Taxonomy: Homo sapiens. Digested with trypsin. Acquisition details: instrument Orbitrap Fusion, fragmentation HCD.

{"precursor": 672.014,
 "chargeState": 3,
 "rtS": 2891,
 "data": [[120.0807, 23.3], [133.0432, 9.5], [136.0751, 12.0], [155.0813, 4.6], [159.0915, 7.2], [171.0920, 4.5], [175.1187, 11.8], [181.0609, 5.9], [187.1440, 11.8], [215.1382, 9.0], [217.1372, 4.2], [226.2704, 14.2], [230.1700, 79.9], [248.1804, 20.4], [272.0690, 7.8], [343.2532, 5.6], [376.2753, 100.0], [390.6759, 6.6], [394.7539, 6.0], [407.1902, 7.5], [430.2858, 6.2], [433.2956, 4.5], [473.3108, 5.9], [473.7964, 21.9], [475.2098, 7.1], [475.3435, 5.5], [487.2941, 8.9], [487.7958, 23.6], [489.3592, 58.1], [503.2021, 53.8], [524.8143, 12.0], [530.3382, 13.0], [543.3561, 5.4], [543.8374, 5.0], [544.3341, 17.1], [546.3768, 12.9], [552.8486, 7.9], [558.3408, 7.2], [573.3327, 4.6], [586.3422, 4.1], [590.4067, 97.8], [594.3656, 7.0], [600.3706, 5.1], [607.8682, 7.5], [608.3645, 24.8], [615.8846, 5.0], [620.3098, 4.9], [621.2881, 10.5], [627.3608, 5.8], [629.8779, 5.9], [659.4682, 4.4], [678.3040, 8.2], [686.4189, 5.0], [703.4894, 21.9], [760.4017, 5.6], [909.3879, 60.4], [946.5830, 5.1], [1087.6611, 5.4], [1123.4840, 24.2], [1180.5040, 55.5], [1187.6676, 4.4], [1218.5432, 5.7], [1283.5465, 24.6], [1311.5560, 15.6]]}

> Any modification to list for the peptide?
Yes (acetylation on the N-terminus, carbamidomethylation on C2 and a TMT 6/10/11-plex tag on K16).

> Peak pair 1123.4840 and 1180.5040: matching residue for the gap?
The gap equals 57.0200 and corresponds to glycine (G), which has a residue mass of 57.0215.

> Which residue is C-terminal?
Lysine [K].

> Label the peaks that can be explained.
133.0432: imm. C(cam)
187.1440: int IT-CO
215.1382: int IT
230.1700: whole tag
272.0690: b2-H2O
376.2753: y1
407.1902: int PPPD
475.2098: a4
489.3592: y2
503.2021: b4
590.4067: y3
621.2881: int PPPDVD
703.4894: y4
909.3879: b8
1123.4840: b10
1180.5040: b11
1283.5465: a12
1311.5560: b12

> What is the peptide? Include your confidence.
[Acetyl]-SC[Carbamidomethyl]GRPPPDVDGMITLK[TMT6plex] - 99%